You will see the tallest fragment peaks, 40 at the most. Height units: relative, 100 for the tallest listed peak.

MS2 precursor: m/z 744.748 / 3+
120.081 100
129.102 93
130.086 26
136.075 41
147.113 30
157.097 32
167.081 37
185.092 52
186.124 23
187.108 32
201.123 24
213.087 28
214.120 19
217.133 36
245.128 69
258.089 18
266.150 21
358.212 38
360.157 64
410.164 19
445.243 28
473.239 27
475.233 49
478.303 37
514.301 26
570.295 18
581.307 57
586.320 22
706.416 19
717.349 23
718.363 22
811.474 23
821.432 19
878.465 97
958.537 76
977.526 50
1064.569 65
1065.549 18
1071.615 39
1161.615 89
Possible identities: {"LKPFIPDFIPSVGDIDAFIK": 0.99}
Modified residues: none | Molecular formula: C109H166N22O28 | Protein match: Intraflagellar transport protein 46 homolog (DPMN_074179, A0A9D3YJ75) | Measured neutral mass: 2231.222 Da
Peak assignments: 147.113: y(1) | 478.303: y(4) | 706.416: y(6) | 821.432: y(7) | 878.465: y(8) | 977.526: y(9) | 1064.569: y(10) | 1161.615: y(11) | 581.307: y(11)++ | 811.474: b(7) | 958.537: b(8) | 1071.615: b(9) | 129.102: y(1)-H2O | 130.086: y(1)-NH3 | 157.097: int VG | 167.081: int PS-H2O | 185.092: int PS | 187.108: int SV | 213.087: int PD | 217.133: int PF-CO | 245.128: int PF | 358.212: int PFI | 360.157: int PDF | 445.243: int FIPS | 473.239: int FIPD | 570.295: int PFIPD | 120.081: immonium F

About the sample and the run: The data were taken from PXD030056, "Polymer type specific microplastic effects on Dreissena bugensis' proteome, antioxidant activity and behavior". Species: Dreissena rostriformis bugensis. Sample conditions: material: digestive gland. The digest was prepared with trypsin. Instrument | Q Exactive HF-X.